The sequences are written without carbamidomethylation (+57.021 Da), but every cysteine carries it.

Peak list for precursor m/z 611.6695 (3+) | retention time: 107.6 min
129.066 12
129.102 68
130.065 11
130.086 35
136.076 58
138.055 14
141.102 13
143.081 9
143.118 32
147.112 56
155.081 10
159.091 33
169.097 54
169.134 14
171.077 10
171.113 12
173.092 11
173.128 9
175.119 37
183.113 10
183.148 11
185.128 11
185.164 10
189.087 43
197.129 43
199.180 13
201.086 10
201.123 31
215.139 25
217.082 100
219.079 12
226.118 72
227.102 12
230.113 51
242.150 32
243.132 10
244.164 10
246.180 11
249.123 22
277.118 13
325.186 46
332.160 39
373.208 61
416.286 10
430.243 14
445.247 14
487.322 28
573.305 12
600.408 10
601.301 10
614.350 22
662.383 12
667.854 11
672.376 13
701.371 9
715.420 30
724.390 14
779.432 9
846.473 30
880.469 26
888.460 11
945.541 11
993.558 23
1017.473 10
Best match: SEVPAYLQVMDIAGLVK - 0.90
Modified residues: none | Monoisotopic mass: 1831.9754 Da | Mass error: +6.2 ppm | Matched intensity: 36%
Peaks accounted for: 129.102 y1-H2O+, 130.086 y1-NH3+, 136.076 imm(Y), 147.112 y1+, 189.087 a2+, 217.082 b2+, 242.150 internal-IAG, 244.164 y5++, 246.180 y2+, 332.160 internal-PAY, 416.286 y4+, 487.322 y5+, 573.305 internal-PAYLQ, 600.408 y6+, 846.473 y8+, 945.541 y9+

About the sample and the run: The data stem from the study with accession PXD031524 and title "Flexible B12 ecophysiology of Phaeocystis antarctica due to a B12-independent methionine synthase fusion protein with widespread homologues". Organism(s): Phaeocystis antarctica. The enzyme used for digestion was trypsin. Acquisition instrument: Q Exactive.